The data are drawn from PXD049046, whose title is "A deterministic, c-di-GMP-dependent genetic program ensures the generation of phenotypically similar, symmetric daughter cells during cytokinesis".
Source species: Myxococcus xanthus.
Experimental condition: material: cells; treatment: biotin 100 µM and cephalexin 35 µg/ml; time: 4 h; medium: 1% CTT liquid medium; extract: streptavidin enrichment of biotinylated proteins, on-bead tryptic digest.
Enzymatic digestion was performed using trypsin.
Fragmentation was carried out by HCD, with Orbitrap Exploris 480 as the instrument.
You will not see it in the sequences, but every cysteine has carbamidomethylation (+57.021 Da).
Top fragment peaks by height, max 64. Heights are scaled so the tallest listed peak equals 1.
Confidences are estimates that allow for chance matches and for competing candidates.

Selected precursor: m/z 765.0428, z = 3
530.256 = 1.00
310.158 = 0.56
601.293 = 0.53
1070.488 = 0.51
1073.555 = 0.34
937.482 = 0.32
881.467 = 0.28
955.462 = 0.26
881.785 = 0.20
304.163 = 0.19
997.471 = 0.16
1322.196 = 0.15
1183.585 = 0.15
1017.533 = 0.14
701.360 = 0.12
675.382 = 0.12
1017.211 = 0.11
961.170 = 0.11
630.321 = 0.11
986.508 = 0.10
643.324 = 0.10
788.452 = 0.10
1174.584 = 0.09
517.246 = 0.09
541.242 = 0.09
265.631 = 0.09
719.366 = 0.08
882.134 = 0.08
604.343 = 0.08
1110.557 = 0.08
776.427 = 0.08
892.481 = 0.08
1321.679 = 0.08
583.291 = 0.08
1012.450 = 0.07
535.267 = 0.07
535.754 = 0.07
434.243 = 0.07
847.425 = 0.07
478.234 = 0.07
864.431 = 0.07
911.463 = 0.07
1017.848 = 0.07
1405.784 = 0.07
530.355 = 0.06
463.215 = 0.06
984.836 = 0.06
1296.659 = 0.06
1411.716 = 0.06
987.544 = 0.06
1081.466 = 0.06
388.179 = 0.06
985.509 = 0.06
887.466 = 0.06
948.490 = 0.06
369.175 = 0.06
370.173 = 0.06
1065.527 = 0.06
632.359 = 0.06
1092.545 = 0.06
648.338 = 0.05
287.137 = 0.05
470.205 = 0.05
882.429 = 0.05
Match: TGGATFLAYDLIDK[+226.0776]APEER (90%)
PTMs: biotinylation on K14
Calculated mass: 2292.1096 Da
Explained intensity: 51%
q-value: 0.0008
Precursor neutral mass: 2292.107 Da
Residues whose order the peaks leave open: T1-A4, F6-L7, P16-E17, E18-R19
Interpreted peaks:
mz,ion
304.163,y2
530.256,y4
265.631,y4(2+)
601.293,y5
955.462,y6
478.234,y6(2+)
1070.488,y7
535.754,y7(2+)
1183.585,y8
1296.659,y9
1411.716,y10
287.137,b4
388.179,b5
648.338,b7
719.366,b8
882.429,b9
997.471,b10
1110.557,b11
583.291,y5-18
370.173,b5-18
517.246,b6-18
630.321,b7-18
701.360,b8-18
864.431,b9-18
1092.545,b11-18
463.215,int. LAYD
470.205,int. DK[+226.0776]
541.242,int. DK[+226.0776]A